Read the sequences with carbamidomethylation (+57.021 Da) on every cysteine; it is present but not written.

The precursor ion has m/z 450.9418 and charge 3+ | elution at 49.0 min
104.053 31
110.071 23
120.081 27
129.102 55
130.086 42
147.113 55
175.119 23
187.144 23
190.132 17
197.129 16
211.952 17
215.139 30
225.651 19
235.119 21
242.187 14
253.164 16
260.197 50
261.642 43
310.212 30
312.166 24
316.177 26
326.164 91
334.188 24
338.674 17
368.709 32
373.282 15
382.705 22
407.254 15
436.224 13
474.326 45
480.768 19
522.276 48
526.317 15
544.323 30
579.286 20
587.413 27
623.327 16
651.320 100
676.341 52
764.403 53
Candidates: {"LRHDEIITLLK": 0.99}
Mods: none | Molecular formula: C61H107N17O17 | Calculated mass: 1349.8031 Da | Matched intensity: 65% | Observed mass: 1349.804 Da
Identified fragments: 110.071 -> H immonium, 129.102 -> y1-H2O, 130.086 -> y1-NH3, 147.113 -> y1, 187.144 -> y3²⁺, 197.129 -> int. IT-H2O, 215.139 -> int. IT, 242.187 -> y2-H2O, 253.164 -> b2-NH3, 260.197 -> y2, 261.642 -> b4²⁺, 326.164 -> b5²⁺, 373.282 -> y3, 382.705 -> b6²⁺, 407.254 -> b3, 474.326 -> y4, 480.768 -> b8-H2O²⁺, 522.276 -> b4, 587.413 -> y5, 623.327 -> a5, 651.320 -> b5, 764.403 -> b6

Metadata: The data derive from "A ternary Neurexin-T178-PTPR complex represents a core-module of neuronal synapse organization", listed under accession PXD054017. The study's record names Mus musculus and Rattus norvegicus. The proteins had been digested by trypsin.